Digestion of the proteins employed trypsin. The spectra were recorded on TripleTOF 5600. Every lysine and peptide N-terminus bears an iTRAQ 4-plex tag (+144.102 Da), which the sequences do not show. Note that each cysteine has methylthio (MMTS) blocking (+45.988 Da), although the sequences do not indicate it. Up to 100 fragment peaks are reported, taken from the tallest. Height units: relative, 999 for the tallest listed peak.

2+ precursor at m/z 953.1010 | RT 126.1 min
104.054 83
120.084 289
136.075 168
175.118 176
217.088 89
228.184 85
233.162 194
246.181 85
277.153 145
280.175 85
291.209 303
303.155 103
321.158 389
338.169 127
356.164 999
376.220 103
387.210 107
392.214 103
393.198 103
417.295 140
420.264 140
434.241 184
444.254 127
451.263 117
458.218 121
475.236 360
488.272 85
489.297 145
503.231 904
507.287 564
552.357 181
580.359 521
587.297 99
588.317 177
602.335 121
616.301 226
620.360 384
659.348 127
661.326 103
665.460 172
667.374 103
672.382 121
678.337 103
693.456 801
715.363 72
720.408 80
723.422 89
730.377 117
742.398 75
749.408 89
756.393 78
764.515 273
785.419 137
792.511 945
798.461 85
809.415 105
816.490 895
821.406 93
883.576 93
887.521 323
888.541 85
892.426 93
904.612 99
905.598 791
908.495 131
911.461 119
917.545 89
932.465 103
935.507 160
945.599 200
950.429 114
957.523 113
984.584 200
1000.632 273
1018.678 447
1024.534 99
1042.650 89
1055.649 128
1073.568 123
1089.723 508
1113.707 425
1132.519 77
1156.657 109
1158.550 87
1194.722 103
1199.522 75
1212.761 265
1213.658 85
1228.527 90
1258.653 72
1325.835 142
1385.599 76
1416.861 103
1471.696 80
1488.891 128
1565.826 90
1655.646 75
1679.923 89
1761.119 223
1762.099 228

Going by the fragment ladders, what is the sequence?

Precursor: m/z 953.1010; charge: 2+; neutral mass: 1904.187 Da.

y-ion series, C-terminus onward, starting at 19.018 (water plus a proton):
y1 291.209: +272.191 = K(+144.10)
y2 420.264: +129.055 = E
y3 507.287: +87.023 = S
y4 620.360: +113.073 = L/I
y6 816.490: +196.130 = a gap that could be P + V
y7 887.521: +71.031 = A
y9 1113.707: +226.186 = perhaps L/I + L/I
y10 1212.761: +99.054 = V
y11 1325.835: +113.074 = L/I
y12 1488.891: +163.056 = Y
Spacing between the final y ion and MH+: 416.30 = K(+144.10) with the terminal +144.10

With a proton (1.007) as the starting point, the b ladder from the N-terminus reads:
b1 417.295: +416.288 = K(+144.10) with the terminal +144.10
b2 580.359: +163.064 = Y
b3 693.456: +113.097 = L/I
b4 792.511: +99.055 = V
b5 905.598: +113.087 = L/I
b6 1018.678: +113.080 = L/I
b7 1089.723: +71.045 = A

Combined: KYLVLLA{196.130}LSEK. These steps give only the mass of each gap. Each L may be isoleucine.

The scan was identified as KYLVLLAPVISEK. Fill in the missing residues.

196.130 Da is PV, whose residues add up to 196.121.
Whole peptide: calculated 1904.208 Da, measured 1904.187.

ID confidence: high
Ions assigned:
136.075 → imm. Y
291.209 → y1+
376.220 → int(YLV)
417.295 → b1+
420.264 → y2+
507.287 → y3+
580.359 → b2+
620.360 → y4+
665.460 → a3+
693.456 → b3+
792.511 → b4+
816.490 → y6+
887.521 → y7+
905.598 → b5+
1000.632 → y8+
1018.678 → b6+
1089.723 → b7+
1113.707 → y9+
1212.761 → y10+
1325.835 → y11+
1488.891 → y12+